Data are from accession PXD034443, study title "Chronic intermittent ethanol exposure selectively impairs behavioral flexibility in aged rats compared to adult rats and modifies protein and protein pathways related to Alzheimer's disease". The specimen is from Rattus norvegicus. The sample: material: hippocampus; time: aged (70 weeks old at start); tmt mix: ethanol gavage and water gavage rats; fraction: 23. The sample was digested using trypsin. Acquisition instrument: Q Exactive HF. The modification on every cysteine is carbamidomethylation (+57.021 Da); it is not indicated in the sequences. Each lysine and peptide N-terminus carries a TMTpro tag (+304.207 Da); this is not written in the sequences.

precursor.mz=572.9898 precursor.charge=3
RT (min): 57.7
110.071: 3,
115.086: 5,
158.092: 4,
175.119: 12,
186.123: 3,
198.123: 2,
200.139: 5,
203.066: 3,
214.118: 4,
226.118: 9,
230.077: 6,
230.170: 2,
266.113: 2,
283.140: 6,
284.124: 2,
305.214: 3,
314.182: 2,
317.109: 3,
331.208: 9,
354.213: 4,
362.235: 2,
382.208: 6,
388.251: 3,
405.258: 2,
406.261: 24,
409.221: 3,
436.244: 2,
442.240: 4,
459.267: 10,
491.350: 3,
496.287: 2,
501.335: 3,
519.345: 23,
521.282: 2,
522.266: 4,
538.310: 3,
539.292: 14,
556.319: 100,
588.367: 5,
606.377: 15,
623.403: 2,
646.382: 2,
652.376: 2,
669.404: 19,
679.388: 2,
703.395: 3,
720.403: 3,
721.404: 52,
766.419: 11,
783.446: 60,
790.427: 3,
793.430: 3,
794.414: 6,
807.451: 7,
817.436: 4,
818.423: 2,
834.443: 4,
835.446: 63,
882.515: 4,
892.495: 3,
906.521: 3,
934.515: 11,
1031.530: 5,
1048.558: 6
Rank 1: TLSDNVNLPQGVR, 99%
PTMs: only the fixed ones
Molecular formula: C67[13C]7H126N20[15N]2O24
Calculated mass: 1715.9491 Da
Share of listed intensity explained: 88%
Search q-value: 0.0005
Neutral mass: 1715.948 Da
Identified fragments: {"556.32": "y5+", "835.45": "b5+", "783.45": "y7+", "721.40": "b4+", "406.26": "b1+", "519.35": "b2+", "669.40": "y6+", "606.38": "b3+", "539.29": "y5-NH3+", "175.12": "y1+", "766.42": "y7-NH3+", "934.52": "b6+", "459.27": "y4+", "226.12": "int PQ", "331.21": "y3+", "807.45": "a5+", "1048.56": "b7+", "230.08": "int DN", "283.14": "int PQG", "382.21": "int PQGV", "588.37": "b3-H2O+", "1031.53": "b7-NH3+", "882.52": "y8+", "158.09": "y1-NH3+", "442.24": "y4-NH3+", "817.44": "b5-H2O+", "214.12": "int NV", "305.21": "intact tag", "501.34": "b2-H2O+", "203.07": "int SD", "906.52": "a6+", "186.12": "int NV-CO", "703.40": "b4-H2O+", "491.35": "a2+", "317.11": "int SDN", "314.18": "y3-NH3+", "198.12": "int PQ-CO", "652.38": "y6-NH3+", "818.42": "b5-NH3+"}